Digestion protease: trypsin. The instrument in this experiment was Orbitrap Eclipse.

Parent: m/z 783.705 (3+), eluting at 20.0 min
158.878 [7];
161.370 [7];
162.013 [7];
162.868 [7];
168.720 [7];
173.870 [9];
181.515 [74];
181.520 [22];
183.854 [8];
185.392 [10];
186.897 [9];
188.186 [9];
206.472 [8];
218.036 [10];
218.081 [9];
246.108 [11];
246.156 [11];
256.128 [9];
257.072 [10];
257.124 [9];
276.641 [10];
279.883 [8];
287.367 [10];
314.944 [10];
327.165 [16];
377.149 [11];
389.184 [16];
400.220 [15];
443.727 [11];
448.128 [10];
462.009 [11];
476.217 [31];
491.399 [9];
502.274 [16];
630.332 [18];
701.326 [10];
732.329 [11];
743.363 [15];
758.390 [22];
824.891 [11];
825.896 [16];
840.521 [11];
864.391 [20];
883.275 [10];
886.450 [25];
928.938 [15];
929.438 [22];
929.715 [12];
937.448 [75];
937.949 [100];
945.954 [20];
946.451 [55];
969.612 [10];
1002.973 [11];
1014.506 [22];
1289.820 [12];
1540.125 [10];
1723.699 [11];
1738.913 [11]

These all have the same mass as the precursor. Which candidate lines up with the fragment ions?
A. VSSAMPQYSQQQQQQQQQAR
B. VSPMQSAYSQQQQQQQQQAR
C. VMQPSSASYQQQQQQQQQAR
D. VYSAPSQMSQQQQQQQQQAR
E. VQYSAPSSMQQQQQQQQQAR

(A)
Matching b and y ions: 14 for A, 11 for B, 9 for C, 9 for D and 7 for E.

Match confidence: 99%
Identified fragments:
m/z 246.11: int(SSA)
m/z 246.16: y2
m/z 256.13: b3-H2O
m/z 327.17: b4-H2O
m/z 377.15: int(SSAM)
m/z 389.18: int(PQY)
m/z 443.73: y7²⁺
m/z 476.22: b5
m/z 502.27: y4
m/z 630.33: y5
m/z 701.33: b7
m/z 732.33: int(PQYSQQ)
m/z 743.36: y12²⁺
m/z 758.39: y6
m/z 824.89: y13²⁺
m/z 864.39: b8
m/z 886.45: y7
m/z 928.94: y15-NH3²⁺
m/z 929.44: y15-NH3²⁺+i
m/z 937.45: y15²⁺
m/z 937.95: y15²⁺+i
m/z 1002.97: y16²⁺
m/z 1014.51: y8